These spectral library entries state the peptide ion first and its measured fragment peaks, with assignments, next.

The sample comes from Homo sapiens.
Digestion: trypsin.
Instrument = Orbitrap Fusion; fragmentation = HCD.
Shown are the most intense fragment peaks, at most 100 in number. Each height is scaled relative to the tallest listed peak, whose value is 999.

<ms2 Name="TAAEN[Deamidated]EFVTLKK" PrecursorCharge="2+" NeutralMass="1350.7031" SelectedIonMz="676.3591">
<x>110.071 129.102 130.086 136.075 145.086 145.096 147.112 173.091 173.128 175.119 183.717 186.124 199.105 201.086 226.117 244.129 275.208 342.884 345.177 373.173 388.289 399.178 476.207 489.339 545.794 554.793 563.796 588.407 590.316 591.303 617.325 619.309 625.834 643.849 654.274 666.853 667.351 735.476 748.398 749.761 775.372 791.370 805.383 864.522 954.431 979.547 1108.593 1179.626</x>
<I>177 562 75 64 62 677 163 999 65 140 70 98 77 258 136 425 120 63 105 97 81 110 70 242 118 84 83 110 393 71 73 190 147 159 120 114 156 160 75 81 111 217 137 168 98 560 289 320</I>
<label>"" "y1-H2O" "y1-NH3" "" "" "a2" "y1" "b2" "" "" "" "" "" "int AE" "b3-H2O" "b3" "y2" "" "a4" "b4" "y3" "" "" "y4" "y9-H2O++" "y9++" "" "y5" "y10++" "" "y11-NH3++" "" "y11++" "" "" "" "precursor-H2O++" "y6" "" "" "" "" "" "y7" "" "y8" "y9" "y10"</label>
</ms2>
P(correct): 0.99